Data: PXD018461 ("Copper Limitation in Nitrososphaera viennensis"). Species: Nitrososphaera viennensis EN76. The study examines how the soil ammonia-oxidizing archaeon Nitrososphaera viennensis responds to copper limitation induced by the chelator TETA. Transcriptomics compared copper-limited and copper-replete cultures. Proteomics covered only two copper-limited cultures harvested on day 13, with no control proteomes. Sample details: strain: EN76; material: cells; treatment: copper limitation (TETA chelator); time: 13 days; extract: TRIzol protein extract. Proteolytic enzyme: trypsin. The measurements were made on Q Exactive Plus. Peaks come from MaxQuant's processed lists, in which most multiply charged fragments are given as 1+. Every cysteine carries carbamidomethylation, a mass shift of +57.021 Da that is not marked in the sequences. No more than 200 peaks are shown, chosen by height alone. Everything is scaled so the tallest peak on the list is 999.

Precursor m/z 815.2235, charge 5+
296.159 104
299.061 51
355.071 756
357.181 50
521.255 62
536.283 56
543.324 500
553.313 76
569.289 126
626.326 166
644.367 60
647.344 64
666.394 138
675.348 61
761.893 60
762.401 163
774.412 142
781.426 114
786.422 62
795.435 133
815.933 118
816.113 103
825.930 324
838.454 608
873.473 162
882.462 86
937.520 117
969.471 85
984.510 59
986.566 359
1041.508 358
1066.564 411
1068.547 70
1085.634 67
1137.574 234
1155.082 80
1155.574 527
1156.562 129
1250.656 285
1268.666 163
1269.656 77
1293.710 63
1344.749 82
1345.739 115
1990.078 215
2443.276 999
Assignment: LQTNLHDFVSIPAKQQIEMDIQTQNIEVGHTPASIR
Assignment confidence: 90%
Modifications: none | Monoisotopic mass: 4071.0848 Da | Precursor mass error: -0.9 ppm | Explained intensity: 52% | Protein match: 5-formaminoimidazole-4-carboxamide-1-(Beta)-D-ribofuranosyl 5'-monophosphate ligase (purP2, A0A060HJW3) | Organism: Nitrososphaera viennensis | Measured neutral mass: 4071.081 Da
Peaks accounted for: 543.32 y(5), 569.29 b(10)-H2O++, 626.33 b(11)-NH3++, 644.37 y(6), 647.34 y(12)++, 666.39 internal PAKQQI, 761.89 y(14)++, 774.41 b(14)-NH3++, 781.43 y(7), 825.93 y(15)++, 838.45 y(8), 873.47 y(16)-H2O++, 882.46 y(16)++, 937.52 y(9), 969.47 b(8), 1066.56 y(10), 1068.55 b(9), 1137.57 b(10)-H2O, 1155.08 b(20)++, 1155.57 b(10), 1250.66 b(11)-H2O, 1268.67 b(11), 1293.71 y(12)